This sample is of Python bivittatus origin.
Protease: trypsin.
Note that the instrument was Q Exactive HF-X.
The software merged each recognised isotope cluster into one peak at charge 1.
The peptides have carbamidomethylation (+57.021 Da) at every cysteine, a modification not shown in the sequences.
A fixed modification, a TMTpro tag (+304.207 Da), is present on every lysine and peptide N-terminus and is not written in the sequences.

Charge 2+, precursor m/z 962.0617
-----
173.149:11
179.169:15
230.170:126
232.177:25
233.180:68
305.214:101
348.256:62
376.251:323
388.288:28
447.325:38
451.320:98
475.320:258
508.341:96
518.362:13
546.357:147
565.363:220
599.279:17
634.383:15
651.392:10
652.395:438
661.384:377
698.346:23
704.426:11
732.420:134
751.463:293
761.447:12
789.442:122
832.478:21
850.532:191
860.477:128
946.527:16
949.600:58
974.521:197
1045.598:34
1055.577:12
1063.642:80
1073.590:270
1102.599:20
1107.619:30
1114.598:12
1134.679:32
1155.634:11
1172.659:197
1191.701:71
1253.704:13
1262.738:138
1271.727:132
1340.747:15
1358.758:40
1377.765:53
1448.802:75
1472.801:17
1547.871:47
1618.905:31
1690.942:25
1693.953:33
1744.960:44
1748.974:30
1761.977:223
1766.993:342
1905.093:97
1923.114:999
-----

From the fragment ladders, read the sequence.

The neutral mass of the precursor (m/z 962.0617, 2+) is 1922.109 Da.

y-ion series, C-terminus onward, starting at 19.018 (water plus a proton):
y1 451.320: +432.302 = K(+304.21)
y2 508.341: +57.021 = G
y3 565.363: +57.022 = G
y4 652.395: +87.032 = S
y5 751.463: +99.068 = V
y6 850.532: +99.069 = V
y7 949.600: +99.068 = V
y8 1063.642: +114.042 = N
y9 1134.679: +71.037 = A
y10 1191.701: +57.022 = G
y11 1262.738: +71.037 = A
y12 1377.765: +115.027 = D
y13 1448.802: +71.037 = A
y14 1547.871: +99.069 = V
From the end of the y ladder to the whole peptide (MH+): 375.25 = A with the terminal +304.21

b series | from N-terminus | start H+ (1.007):
b1 376.251: +375.244 = A with the terminal +304.21
b2 475.320: +99.069 = V
b3 546.357: +71.037 = A
b4 661.384: +115.027 = D
b5 732.420: +71.036 = A
b6 789.442: +57.022 = G
b7 860.477: +71.035 = A
b8 974.521: +114.044 = N
b9 1073.590: +99.069 = V
b10 1172.659: +99.069 = V
b11 1271.727: +99.068 = V
b12 1358.758: +87.031 = S
b? 1472.801: +114.043 = a gap consistent with N, or G + G
From the final b ion to the whole peptide (MH+ minus water): 432.30 = K(+304.21)

Peptide: AVADAGANVVVSGGK | calculated mass: 1922.108 Da.

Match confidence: secure
Interpreted peaks: 305.214 cleaved tag | 348.256 a1 | 376.251 b1 | 447.325 a2 | 451.320 y1 | 475.320 b2 | 508.341 y2 | 518.362 a3 | 546.357 b3 | 565.363 y3 | 634.383 y4-H2O | 652.395 y4 | 661.384 b4 | 704.426 a5 | 732.420 b5 | 751.463 y5 | 761.447 a6 | 789.442 b6 | 850.532 y6 | 860.477 b7 | 946.527 a8 | 949.600 y7 | 974.521 b8 | 1045.598 a9 | 1055.577 b9-H2O | 1063.642 y8 | 1073.590 b9 | 1134.679 y9 | 1155.634 b10-NH3 | 1172.659 b10 | 1191.701 y10 | 1262.738 y11 | 1271.727 b11 | 1340.747 b12-H2O | 1358.758 b12 | 1377.765 y12 | 1448.802 y13 | 1472.801 b14 | 1547.871 y14 | 1923.114 precursor